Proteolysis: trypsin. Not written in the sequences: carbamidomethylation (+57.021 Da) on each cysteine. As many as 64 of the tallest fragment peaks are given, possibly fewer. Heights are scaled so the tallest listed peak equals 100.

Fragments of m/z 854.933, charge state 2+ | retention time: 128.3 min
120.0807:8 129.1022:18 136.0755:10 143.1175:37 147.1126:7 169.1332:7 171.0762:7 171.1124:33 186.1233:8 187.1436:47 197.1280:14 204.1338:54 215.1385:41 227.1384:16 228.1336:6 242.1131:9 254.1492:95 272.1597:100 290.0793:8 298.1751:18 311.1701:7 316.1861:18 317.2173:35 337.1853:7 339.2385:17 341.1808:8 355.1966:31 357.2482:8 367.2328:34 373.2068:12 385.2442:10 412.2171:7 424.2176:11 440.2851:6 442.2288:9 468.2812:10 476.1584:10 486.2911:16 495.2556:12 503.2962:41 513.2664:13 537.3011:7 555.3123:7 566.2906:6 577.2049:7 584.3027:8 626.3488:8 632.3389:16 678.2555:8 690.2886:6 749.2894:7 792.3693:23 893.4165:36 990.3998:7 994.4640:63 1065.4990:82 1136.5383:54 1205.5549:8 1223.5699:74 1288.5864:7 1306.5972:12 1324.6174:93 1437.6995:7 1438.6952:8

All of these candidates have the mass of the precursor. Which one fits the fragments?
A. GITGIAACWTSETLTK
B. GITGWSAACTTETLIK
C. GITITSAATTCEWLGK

C, sequence GITITSAATTCEWLGK. b and y ions matched: 4 for A, 4 for B and 17 for C.

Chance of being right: 99%
Identified fragments:
y1	147.1126
y2	204.1338
y3	317.2173
y4	503.2962
y5	632.3389
y6	792.3693
y7	893.4165
y8	994.4640
y9	1065.4990
y10	1136.5383
y11	1223.5699
y12	1324.6174
y13	1437.6995
b2	171.1124
b3	272.1597
b4	385.2442
b5	486.2911
y1-H2O	129.1022
y2-H2O	186.1233
y11-H2O	1205.5549
y12-H2O	1306.5972
b3-H2O	254.1492
b4-H2O	367.2328
b5-H2O	468.2812
b6-H2O	555.3123
b7-H2O	626.3488
a2	143.1175
a4	357.2482
int(IT-CO)	187.1436
int(IT-H2O)	197.1280
int(IT)	215.1385
int(CE)	290.0793
int(TIT-H2O)	298.1751
int(TIT)	316.1861
int(ITSA)	373.2068
int(CEW)	476.1584
int(TCEW)	577.2049
y13 13C	1438.6952